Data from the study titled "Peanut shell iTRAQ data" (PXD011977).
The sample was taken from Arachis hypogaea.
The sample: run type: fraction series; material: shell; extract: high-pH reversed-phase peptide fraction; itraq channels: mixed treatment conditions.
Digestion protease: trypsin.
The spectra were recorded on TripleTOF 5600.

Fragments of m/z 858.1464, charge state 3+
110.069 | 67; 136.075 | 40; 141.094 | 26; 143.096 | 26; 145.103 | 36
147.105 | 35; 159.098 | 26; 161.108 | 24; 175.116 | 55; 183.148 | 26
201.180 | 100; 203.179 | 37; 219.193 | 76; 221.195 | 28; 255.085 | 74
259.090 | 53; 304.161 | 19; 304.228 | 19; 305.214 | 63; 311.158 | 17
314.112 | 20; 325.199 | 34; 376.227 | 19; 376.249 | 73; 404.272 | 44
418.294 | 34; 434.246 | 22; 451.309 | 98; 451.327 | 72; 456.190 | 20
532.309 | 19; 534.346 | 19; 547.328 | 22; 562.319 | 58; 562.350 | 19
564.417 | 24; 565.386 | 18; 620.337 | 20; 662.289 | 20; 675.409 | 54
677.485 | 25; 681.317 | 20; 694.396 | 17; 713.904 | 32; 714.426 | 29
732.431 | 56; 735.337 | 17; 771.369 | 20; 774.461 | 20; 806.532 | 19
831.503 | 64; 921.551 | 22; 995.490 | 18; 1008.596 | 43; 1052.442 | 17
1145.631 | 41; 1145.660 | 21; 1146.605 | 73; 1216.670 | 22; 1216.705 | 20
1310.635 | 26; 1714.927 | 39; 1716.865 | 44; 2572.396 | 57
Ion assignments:
* 451.33 = y1 +K[+304.2054]
* 677.49 = y3 +LL
* 806.53 = y4 +E
* 921.55 = y5 +D
* 1008.60 = y6 +S
* 1145.66 = y7 +H
* 1216.67 = y8 +A
* 713.90 = y10²⁺ +PL
* 376.25 = b1 +[+304.2054]-A
* 562.32 = b2 +W
* 675.41 = b3 +L
* 732.43 = b4 +G
* 831.50 = b5 +V
* 1146.61 = b8 +EAD
* 714.43 = b4-H2O
* 110.07 = imm H
* 305.21 = cleaved tag
Best candidate: [+304.2054]-AWLGVEADPLAHSDELLK[+304.2054]
ID confidence: 0.99
Modified residues: an iTRAQ 8-plex tag on the N-terminus and an iTRAQ 8-plex tag on K18 | Calculated monoisotopic mass: 2571.4158 Da | Precursor error: +0.6 ppm | Matched intensity: 34% | Backbone bonds with an ion: 13 of 17 | Protein match: Protein RETICULATA-RELATED 1 (Ahy_B10g101376, A0A444WZF6) | Location: 444-461 | Observed mass: 2571.417 Da | Residues the ladder does not order: E6-D8, P9-L10